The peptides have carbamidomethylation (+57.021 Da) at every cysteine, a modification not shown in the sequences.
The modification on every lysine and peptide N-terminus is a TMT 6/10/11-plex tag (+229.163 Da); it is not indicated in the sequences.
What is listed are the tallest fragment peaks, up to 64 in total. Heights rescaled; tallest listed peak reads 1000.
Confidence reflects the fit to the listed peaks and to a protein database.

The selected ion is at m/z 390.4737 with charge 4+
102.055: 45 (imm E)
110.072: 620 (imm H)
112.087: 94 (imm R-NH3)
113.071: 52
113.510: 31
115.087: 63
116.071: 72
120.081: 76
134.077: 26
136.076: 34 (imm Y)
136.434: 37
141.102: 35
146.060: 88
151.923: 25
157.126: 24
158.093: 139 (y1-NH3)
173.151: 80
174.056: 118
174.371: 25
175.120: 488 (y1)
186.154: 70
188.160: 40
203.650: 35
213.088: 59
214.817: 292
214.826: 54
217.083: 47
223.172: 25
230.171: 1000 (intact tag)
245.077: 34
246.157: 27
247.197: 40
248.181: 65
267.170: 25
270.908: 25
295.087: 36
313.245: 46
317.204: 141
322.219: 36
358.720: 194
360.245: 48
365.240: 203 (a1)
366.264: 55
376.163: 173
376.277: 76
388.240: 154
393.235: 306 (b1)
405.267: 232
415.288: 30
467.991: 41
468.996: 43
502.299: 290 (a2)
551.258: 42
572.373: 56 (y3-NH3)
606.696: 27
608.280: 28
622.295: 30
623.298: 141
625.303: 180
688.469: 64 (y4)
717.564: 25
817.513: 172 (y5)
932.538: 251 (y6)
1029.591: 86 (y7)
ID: YHPDEVGKR
Estimated confidence: secure
Not ruled out: nothing close
Modifications: only the fixed ones
Calculated mass: 1557.8669 Da
Share of listed intensity explained: 53%
Cleavages seen: 6 of 8
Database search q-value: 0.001
Neutral mass: 1557.866 Da
Stretches of unproven order: V6-K8

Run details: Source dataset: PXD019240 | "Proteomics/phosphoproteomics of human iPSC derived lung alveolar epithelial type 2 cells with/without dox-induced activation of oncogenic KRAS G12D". The sample comes from Homo sapiens. Sample details: strain: iPSC line with NKX2-1 GFP and SFTPC tdTomato reporters; material: iPSC-derived alveolar epithelial type 2 cells; genotype: doxycycline-inducible KRAS G12D in AAVS1; extract: whole proteome; tmt mix: doxycycline vs vehicle. The enzyme used for digestion was trypsin. MS used: Q Exactive HF-X. Multiply charged fragments may be listed at their singly charged m/z, since the data were charge-deconvoluted.